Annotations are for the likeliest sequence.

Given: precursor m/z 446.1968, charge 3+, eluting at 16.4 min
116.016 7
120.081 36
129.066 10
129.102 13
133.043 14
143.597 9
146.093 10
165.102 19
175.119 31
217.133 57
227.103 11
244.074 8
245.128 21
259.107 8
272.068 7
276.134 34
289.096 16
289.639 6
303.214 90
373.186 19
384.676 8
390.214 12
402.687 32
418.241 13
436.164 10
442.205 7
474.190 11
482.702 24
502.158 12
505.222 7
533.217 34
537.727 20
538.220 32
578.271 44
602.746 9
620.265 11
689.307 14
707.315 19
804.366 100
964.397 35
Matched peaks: 175.119 = y1 +R; 303.214 = y2 +K; 418.241 = y3 +D; 578.271 = y4 +C[Carbamidomethyl]; 289.639 = y4^2+; 707.315 = y5 +E; 804.366 = y6 +P; 402.687 = y6^2+; 964.397 = y7 +C[Carbamidomethyl]; 482.702 = y7^2+; 620.265 = y9^2+ +FQ; 245.128 = b2 +PF; 373.186 = b3 +Q; 533.217 = b4 +C[Carbamidomethyl]; 143.597 = y2-NH3^2+; 689.307 = y5-H2O; 474.190 = y7-NH3^2+; 537.727 = y8-H2O^2+; 538.220 = y8-NH3^2+; 217.133 = a2; 505.222 = a4; 227.103 = internal PE; 276.134 = internal FQ; 289.096 = internal QC[Carbamidomethyl]; 436.164 = internal FQC[Carbamidomethyl]; 502.158 = internal PEC[Carbamidomethyl]D; 120.081 = imm(F); 133.043 = imm(C(cam))
Top candidate: PFQC[Carbamidomethyl]PEC[Carbamidomethyl]DKR
Conf.: high, 99%
Molecular formula: C55H85N17O18S2 | Calculated monoisotopic mass: 1335.5700 Da | Error: -1.1 ppm | Explained intensity: 87% | Bond coverage: 9 of 9 | Measured neutral mass: 1335.569 Da | Residues whose order the peaks leave open: none

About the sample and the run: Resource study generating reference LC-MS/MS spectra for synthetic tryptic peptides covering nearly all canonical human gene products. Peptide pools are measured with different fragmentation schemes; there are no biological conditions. Sample details: run type: standard. The peptide ions were fragmented by HCD. The sample consists of synthetic peptides.